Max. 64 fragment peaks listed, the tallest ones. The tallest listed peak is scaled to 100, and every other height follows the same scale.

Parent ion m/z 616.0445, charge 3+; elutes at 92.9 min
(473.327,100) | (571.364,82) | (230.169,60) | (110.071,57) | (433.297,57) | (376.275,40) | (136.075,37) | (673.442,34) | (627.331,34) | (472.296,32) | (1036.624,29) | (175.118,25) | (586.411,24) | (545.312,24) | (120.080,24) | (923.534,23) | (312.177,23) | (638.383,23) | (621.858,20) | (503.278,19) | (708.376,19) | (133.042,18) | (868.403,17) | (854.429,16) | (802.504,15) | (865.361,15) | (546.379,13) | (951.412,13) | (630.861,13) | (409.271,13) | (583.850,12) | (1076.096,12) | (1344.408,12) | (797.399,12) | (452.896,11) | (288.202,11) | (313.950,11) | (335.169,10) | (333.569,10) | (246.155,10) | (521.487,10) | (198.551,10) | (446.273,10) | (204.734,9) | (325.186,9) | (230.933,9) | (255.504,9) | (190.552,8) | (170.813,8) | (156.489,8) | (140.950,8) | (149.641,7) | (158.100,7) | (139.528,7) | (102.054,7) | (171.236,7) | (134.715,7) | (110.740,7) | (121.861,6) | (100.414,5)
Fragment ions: [(376.275, "y1"), (473.327, "y2"), (586.411, "y3"), (673.442, "y4"), (638.383, "y10++"), (472.296, "b2"), (571.364, "b3"), (923.534, "b7"), (1036.624, "b8"), (630.861, "b10++"), (621.858, "b10-H2O++"), (102.054, "imm(E)"), (110.071, "imm(H)"), (230.169, "whole tag")]
Likeliest peptide: (tmt)-ELVPPGTLHSLPK(tmt) [99%]
Modifications: a TMT 6/10/11-plex tag on the N-terminus and a TMT 6/10/11-plex tag on K13 | Formula: C80[13C]8H146N18[15N]2O22 | Explained intensity: 46% | Backbone bonds with an ion: 8 of 12 | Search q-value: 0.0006 | Source protein: Rho guanine nucleotide exchange factor 1 (ARHGEF1, A0ABI7ZHQ3) | Protein's organism: Felis catus
Likely interfering peptide: (tmt)-DLSYC(cam)LSGMYDHR (3+), giving y1 175.118, y2 312.177, b3 545.312, b4 708.376, y7 865.361, b5 868.403

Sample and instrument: Organism: Felis catus. The sample: material: kidney cortex. Enzyme used for proteolysis: trypsin. Spectrometer: Orbitrap Fusion Lumos.